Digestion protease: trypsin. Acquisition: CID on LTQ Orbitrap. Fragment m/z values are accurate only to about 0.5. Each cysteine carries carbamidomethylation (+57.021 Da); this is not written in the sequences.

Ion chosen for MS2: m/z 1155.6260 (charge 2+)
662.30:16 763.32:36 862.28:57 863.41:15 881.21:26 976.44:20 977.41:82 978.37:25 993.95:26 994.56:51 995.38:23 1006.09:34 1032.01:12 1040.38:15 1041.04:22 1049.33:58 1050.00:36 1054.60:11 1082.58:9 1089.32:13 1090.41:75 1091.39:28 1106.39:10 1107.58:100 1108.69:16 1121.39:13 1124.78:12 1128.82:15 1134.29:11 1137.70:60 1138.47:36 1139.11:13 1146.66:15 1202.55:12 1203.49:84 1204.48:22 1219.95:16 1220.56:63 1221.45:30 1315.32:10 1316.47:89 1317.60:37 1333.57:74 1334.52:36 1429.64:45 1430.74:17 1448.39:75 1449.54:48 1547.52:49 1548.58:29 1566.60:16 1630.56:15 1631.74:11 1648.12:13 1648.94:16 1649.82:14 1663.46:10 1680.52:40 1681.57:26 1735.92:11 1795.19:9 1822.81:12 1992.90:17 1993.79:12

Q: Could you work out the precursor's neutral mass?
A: A neutral mass of 2309.237 Da follows from (m/z − 1.00728) × 2.

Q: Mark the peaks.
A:
mz,ion
662.30,y7
763.32,y8
862.28,y9
977.41,y10
1090.41,y11
1203.49,y12
1316.47,y13
1429.64,y14
1566.60,y15
1680.52,y16
1006.09,y20²⁺
1049.33,y21²⁺
881.21,b9
994.56,b10
1107.58,b11
1220.56,b12
1333.57,b13
1448.39,b14
1547.52,b15
1648.94,b16
1735.92,b17
1822.81,b18
1992.90,b20
1082.58,b22²⁺
976.44,b10-H2O
1089.32,b11-H2O
1202.55,b12-H2O
1146.66,precursor-H2O²⁺
863.41,y9+i
978.37,y10+i
995.38,b10+i
1091.39,y11+i
1108.69,b11+i
1204.48,y12+i
1221.45,b12+i
1317.60,y13+i
1334.52,b13+i
1430.74,y14+i
1449.54,b14+i
1548.58,b15+i
1649.82,b16+i
1681.57,y16+i
1993.79,b20+i

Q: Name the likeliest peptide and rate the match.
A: VISGGTDNHLLLLDVTSSGLNGK (99%)

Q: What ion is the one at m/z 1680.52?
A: The annotation at m/z 1680.52 is y16, which stands for the last 16 residues (NHLLLLDVTSSGLNGK), charge 1+.

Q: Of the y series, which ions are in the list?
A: y7, y8, y9, y10, y11, y12, y13, y14, y15, y16, y20 and y21.

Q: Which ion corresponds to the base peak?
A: The ion b11 gives the peak at m/z 1107.58; it corresponds to the first 11 residues (VISGGTDNHLL), charge 1+.

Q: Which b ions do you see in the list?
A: b9, b10, b11, b12, b13, b14, b15, b16, b17, b18, b20 and b22.